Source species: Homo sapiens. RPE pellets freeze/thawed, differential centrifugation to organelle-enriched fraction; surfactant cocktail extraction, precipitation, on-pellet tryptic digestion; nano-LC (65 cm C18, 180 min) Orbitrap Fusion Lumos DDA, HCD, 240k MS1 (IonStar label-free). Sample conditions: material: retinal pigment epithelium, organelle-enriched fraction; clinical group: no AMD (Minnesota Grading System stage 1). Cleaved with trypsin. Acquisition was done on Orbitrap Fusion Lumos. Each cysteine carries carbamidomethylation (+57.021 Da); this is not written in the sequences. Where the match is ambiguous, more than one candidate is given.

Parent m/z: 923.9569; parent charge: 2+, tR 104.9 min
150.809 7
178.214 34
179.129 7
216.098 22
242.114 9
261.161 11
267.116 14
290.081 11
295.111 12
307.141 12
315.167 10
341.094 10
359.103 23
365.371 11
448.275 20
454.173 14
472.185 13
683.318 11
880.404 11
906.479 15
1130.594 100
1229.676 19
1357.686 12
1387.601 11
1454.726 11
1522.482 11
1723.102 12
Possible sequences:
1. ECSLQVPEDELVSTLK (very likely, 90%)
Modifications: only the fixed ones | Chemical formula: C78H131N19O30S | Calculated monoisotopic mass: 1845.9030 Da | Error: -2.0 ppm | Matched intensity: 41% | Backbone bonds with an ion: 4 of 15 | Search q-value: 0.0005 | Taxon: Homo sapiens | Observed mass: 1845.899 Da
Peaks accounted for: b2 (290.08), b3-H2O (359.10), y4 (448.28), b4-H2O (472.19), y10 (1130.59), y11 (1229.68)